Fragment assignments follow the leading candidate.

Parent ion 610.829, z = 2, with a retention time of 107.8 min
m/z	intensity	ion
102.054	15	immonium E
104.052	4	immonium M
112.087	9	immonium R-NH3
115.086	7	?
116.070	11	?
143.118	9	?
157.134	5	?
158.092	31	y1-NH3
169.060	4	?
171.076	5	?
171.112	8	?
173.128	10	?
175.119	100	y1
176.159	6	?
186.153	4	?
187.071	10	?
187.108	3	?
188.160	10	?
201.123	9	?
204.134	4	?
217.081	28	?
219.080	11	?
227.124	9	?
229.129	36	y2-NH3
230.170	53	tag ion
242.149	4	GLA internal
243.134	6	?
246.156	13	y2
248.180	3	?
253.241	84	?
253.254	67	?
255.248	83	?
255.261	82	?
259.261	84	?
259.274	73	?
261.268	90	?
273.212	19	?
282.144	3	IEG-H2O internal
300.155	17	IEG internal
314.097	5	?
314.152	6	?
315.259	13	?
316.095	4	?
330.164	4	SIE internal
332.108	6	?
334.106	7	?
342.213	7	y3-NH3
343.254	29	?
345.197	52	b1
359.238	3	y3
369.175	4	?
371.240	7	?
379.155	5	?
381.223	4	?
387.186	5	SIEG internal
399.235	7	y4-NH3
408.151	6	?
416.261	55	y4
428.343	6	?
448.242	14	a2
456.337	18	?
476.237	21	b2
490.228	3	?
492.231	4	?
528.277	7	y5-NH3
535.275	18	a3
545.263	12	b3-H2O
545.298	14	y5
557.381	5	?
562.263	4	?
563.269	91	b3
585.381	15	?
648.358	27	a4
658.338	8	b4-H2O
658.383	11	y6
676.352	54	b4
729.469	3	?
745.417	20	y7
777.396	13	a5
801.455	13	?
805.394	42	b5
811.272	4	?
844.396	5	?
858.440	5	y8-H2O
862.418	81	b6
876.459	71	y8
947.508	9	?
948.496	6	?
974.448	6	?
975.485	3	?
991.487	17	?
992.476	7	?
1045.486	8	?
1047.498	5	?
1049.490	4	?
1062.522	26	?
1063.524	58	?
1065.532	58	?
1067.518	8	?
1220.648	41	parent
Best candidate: [TMT6plex]-DMSIEGLAR - very high
Formula: C48[13C]4H90N13[15N]O17S | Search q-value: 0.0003 | Order taken from the database: none

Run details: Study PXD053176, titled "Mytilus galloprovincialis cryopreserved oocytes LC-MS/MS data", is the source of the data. Biological source: Mytilus galloprovincialis. Sample details: material: oocytes; multiplexed conditions: seawater control, DMSO 1.5 M, ethylene glycol 1.5 M, each cryoprotectant with flash freezing or monitored slow freezing; fraction: 3. Proteolysis: trypsin. Instrument = LTQ Orbitrap Elite.